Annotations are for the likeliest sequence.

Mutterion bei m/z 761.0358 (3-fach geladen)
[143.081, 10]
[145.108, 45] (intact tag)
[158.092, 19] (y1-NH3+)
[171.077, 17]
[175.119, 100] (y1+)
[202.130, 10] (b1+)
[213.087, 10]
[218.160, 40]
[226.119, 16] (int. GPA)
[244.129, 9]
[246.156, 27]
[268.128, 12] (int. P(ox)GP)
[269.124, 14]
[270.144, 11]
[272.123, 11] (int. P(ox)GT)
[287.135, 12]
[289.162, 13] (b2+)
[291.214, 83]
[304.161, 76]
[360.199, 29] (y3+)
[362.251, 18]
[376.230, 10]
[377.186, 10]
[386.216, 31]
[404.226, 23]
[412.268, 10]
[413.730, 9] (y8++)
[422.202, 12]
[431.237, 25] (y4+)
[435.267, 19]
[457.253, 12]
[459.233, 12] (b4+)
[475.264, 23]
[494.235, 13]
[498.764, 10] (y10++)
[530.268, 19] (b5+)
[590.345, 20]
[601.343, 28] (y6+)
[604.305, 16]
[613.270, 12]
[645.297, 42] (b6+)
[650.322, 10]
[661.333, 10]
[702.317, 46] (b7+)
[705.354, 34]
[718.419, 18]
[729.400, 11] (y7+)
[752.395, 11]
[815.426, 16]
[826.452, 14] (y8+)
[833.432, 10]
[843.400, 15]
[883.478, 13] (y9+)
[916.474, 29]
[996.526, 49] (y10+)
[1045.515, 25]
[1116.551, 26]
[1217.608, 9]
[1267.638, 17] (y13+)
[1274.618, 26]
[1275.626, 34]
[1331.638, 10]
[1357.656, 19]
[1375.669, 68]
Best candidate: (itraq4)-GSP(ox)GADGPAGSP(ox)GTP(ox)GPQGIAGQR (0.70); alternatively none of these (0.30)
Observed mass: 2280.086 Da

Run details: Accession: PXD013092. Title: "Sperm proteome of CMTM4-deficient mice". Taxon: Mus musculus. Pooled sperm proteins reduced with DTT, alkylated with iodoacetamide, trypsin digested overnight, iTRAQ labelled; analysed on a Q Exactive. The proteins were cleaved with trypsin. The experiment used Q Exactive as its mass spectrometer.